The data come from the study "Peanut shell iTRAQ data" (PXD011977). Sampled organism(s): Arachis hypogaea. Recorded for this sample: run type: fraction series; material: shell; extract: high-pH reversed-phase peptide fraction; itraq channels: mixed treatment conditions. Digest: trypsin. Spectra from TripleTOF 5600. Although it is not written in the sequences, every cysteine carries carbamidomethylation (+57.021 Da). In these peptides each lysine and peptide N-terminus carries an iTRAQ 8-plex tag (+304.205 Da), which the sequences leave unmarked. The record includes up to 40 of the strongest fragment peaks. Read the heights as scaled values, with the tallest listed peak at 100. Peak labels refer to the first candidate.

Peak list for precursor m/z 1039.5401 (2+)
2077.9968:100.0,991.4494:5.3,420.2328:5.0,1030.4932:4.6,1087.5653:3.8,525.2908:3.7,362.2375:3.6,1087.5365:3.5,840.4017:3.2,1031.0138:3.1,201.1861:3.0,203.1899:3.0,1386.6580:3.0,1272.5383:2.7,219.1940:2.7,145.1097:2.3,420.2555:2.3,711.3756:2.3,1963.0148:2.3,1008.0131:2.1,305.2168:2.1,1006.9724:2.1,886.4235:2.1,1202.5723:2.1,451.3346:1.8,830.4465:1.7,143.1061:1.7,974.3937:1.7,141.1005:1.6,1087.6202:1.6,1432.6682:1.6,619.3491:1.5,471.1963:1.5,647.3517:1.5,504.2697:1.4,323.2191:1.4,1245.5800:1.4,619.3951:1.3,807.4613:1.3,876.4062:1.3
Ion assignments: 2077.9968 (p), 991.4494 (b_7), 420.2328 (b_1), 1030.4932 (p-H2O^2), 1087.5653 (y_11), 1202.5723 (y_12), 647.3517 (b_4), 504.2697 (y_4)
Best match: DGGLNDDISGPGTALSER
Confidence: about even, 60%
Lower-ranked matches: other (about even, 40%)